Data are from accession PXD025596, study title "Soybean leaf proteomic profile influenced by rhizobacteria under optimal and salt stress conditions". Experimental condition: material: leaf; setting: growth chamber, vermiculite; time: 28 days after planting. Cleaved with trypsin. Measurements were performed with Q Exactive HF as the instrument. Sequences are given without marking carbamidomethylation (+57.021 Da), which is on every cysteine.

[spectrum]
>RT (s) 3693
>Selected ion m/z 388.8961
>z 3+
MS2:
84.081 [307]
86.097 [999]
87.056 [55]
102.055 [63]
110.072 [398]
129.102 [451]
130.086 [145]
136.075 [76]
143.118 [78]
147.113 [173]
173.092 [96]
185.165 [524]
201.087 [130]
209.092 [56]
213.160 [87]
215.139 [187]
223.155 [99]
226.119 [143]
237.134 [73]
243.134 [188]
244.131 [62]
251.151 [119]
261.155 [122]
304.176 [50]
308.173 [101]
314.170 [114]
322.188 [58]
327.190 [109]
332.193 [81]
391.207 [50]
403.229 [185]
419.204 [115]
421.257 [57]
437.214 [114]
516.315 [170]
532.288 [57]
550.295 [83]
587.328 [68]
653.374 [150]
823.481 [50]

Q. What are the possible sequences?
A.
* VLEAVHIAANK [99%]

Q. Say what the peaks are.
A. 84.081 imm. K-NH3; 86.097 imm. L/I; 87.056 imm. N; 102.055 imm. E; 110.072 imm. H; 129.102 y1-H2O; 130.086 y1-NH3; 147.113 y1; 173.092 int EA-CO; 185.165 a2; 201.087 int EA; 213.160 b2; 215.139 int LE-CO; 223.155 int HI-CO; 237.134 int VH; 243.134 int LE; 244.131 y2-NH3; 251.151 int HI; 261.155 y2; 308.173 int AVH; 314.170 int LEA; 322.188 int HIA; 327.190 y6++; 332.193 y3; 403.229 y4; 421.257 int AVHI; 437.214 int EAVH; 516.315 y5; 653.374 y6; 823.481 y8

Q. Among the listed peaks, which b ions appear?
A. b2.

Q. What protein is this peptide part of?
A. Serine hydroxymethyltransferase (LOC100499634, A0A0R4J3Y9), residues 405 to 415 (shared; other genes: 3).

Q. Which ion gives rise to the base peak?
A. The signal at m/z 86.097 corresponds to imm. L/I, namely the immonium ion of leucine or isoleucine.

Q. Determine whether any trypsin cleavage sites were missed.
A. Zero.